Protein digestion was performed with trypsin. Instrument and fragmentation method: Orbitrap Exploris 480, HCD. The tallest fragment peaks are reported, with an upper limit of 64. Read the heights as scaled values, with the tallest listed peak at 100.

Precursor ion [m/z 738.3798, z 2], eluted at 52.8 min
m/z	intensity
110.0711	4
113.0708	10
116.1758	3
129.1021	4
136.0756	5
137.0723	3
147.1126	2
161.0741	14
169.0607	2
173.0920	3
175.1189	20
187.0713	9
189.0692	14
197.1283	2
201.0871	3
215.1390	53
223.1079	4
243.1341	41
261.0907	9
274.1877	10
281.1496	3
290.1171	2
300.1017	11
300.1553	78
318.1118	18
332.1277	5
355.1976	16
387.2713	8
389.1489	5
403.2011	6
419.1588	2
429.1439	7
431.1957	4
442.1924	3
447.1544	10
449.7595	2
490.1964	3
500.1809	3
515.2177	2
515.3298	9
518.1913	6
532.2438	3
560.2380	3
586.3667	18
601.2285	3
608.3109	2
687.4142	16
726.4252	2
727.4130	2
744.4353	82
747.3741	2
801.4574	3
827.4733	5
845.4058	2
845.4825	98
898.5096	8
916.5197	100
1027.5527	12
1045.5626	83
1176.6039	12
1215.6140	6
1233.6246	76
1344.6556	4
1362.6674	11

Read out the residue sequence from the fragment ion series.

The uncharged mass of the precursor at m/z 738.3798 (2+) is 1474.745 Da.

In the y series, reading runs from the C-terminus and begins at water plus a proton (19.018):
y1 175.1189: +156.1011 = R
y2 274.1877: +99.0688 = V
y3 387.2713: +113.0836 = L/I
y4 515.3298: +128.0585 = Q
y5 586.3667: +71.0369 = A
y6 687.4142: +101.0475 = T
y7 744.4353: +57.0211 = G
y8 845.4825: +101.0472 = T
y9 916.5197: +71.0372 = A
y10 1045.5626: +129.0429 = E
y11 1176.6039: +131.0413 = M
y12 1233.6246: +57.0207 = G
y13 1362.6674: +129.0428 = E
The last y ion falls 113.08 short of MH+, which corresponds to L/I

Reading the b ions from the N-terminus, with a proton (1.007) as the start:
b2 243.1341: +242.1268 = a gap (could be E + L/I, or K + N, in either order)
b3 300.1553: +57.0212 = G
b4 431.1957: +131.0404 = M
b5 560.2380: +129.0423 = E

Match = IEGMEATGTAQIVR, mass (calc.) = 1474.745 Da. Telling L from I takes more than these masses.

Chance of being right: 0.99
Peaks accounted for: 916.5197 -> y9, 845.4825 -> y8, 1045.5626 -> y10, 744.4353 -> y7, 300.1553 -> b3, 1233.6246 -> y12, 215.1390 -> a2, 243.1341 -> b2, 175.1189 -> y1, 586.3667 -> y5, 318.1118 -> internal-EGM, 687.4142 -> y6, 189.0692 -> internal-GM, 161.0741 -> internal-GM-CO, 1027.5527 -> y10-H2O, 1176.6039 -> y11, 1362.6674 -> y13, 300.1017 -> internal-EGM-H2O, 274.1877 -> y2, 447.1544 -> internal-EGME, 187.0713 -> internal-EG, 261.0907 -> internal-ME, 515.3298 -> y4, 898.5096 -> y9-H2O, 387.2713 -> y3, 403.2011 -> a4, 1215.6140 -> y12-H2O, 389.1489 -> internal-GMEA, 827.4733 -> y8-H2O, 332.1277 -> internal-MEA, 431.1957 -> b4, 1344.6556 -> y13-H2O, 201.0871 -> internal-EA, 173.0920 -> internal-AT, 532.2438 -> a5, 560.2380 -> b5, 726.4252 -> y7-H2O, 727.4130 -> y7-NH3, 608.3109 -> y12-H2O(2+), 449.7595 -> y9-H2O(2+), 169.0607 -> internal-EG-H2O